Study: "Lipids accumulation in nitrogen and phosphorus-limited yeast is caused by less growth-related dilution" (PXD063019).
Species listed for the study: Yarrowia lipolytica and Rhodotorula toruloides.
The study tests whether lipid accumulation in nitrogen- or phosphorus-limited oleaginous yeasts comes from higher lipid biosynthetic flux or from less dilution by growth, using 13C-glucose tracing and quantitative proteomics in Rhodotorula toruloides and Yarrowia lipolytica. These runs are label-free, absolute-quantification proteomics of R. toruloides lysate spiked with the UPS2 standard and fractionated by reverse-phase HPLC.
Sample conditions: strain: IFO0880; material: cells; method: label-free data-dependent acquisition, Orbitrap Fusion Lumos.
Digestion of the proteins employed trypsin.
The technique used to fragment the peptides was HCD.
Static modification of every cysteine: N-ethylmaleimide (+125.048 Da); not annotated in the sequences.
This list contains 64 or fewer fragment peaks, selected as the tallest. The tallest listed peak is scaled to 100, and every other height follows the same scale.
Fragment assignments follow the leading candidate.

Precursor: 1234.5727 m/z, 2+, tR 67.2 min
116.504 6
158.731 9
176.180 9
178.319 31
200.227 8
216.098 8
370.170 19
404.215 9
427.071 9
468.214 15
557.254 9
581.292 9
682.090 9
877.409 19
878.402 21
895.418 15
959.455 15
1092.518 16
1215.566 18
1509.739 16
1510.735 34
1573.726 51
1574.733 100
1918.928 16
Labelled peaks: 468.214 (y4); 581.292 (y5 +L); 959.455 (y9); 1215.566 (y12 +GQA); 1573.726 (y15 +PNF); 216.098 (b2 +SQ); 895.418 (b9); 404.215 (y4-CH4SO); 1509.739 (y15-CH4SO); 370.170 (b4-H2O); 877.409 (b9-H2O); 878.402 (b9-NH3)
Leading candidate: SQATYSSGLPNFGQAGSAYLSSM[Oxidation]K
Assignment confidence: 90%
PTMs: oxidation on M23
Error: -0.7 ppm
Organism: Rhodotorula toruloides
Stretches of unproven order: S1-Q2, A3-L9, P10-F12, G13-A15, G16-Y19, S21-K24